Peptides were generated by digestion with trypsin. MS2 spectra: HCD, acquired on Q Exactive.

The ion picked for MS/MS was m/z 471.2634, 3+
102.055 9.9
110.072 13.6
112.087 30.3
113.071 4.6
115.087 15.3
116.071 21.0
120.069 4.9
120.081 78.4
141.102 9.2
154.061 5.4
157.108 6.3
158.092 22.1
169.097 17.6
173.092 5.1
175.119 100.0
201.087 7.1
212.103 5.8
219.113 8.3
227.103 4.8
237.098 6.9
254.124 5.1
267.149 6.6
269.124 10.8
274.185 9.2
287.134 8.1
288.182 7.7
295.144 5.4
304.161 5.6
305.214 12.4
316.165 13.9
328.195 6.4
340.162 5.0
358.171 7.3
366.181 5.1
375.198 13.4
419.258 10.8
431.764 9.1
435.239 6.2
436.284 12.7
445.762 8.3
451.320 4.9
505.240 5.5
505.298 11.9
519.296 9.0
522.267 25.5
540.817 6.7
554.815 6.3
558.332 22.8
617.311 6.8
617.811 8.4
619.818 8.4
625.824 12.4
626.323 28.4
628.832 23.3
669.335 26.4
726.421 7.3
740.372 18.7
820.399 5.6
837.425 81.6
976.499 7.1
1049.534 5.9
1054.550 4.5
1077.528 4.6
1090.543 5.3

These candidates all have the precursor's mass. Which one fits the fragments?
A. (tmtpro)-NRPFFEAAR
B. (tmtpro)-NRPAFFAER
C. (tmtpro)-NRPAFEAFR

Candidate B.

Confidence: high
Marked peaks:
y1	175.119
y7	837.425
immonium F	120.081
immonium R-NH3	112.087
y5	669.335
y4	522.267
b2-NH3	558.332
y1-NH3	158.092
y6	740.372
internal-PA	169.097
internal-PAF	316.165
y3	375.198
cleaved tag	305.214
b1	419.258
immonium E	102.055
internal-PA-CO	141.102
b6^2	519.296
internal-AF	219.113
b5^2	445.762
y2-NH3	287.134
b2^2	288.182
y3-NH3	358.171
b4-NH3	726.421
y8-NH3	976.499
internal-AE	201.087
internal-FF-CO	267.149
b3-NH3^2	328.195
b7^2	554.815
y1-H2O	157.108
y7-NH3	820.399
y2	304.161
y4-NH3	505.240
internal-FF	295.144
internal-AE-CO	173.092
internal-AFF	366.181